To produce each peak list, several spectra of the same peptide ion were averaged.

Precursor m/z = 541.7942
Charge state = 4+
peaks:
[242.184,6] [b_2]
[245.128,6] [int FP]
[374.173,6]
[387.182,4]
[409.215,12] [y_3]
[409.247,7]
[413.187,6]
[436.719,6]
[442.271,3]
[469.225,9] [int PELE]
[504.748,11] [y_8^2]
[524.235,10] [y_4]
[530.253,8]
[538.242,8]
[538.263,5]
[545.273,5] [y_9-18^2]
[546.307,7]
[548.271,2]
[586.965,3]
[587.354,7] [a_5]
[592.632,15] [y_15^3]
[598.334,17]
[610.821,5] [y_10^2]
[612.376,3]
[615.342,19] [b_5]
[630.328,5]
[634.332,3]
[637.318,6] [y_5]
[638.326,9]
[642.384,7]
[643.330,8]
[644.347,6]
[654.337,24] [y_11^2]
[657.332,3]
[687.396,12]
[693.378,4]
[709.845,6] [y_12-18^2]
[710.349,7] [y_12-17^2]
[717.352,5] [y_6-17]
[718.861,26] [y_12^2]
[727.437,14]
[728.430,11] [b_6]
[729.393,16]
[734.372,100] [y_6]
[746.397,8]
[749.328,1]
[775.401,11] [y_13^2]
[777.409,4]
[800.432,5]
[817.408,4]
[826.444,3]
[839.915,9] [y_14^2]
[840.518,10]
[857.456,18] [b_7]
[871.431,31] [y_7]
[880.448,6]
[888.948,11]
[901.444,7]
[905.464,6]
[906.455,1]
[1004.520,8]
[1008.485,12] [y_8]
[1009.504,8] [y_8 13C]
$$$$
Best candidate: LKFPELESLVHHPIDYAR, probability 99%
Modified residues: none | Elemental formula: C101H154N26O27 | Calculated monoisotopic mass: 2163.1477 Da | Explained intensity: 61% | Residues whose order the peaks leave open: L1-K2, L9-V10, Y16-R18

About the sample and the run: This sample is of Zea mays origin. The experiment used CID for fragmentation.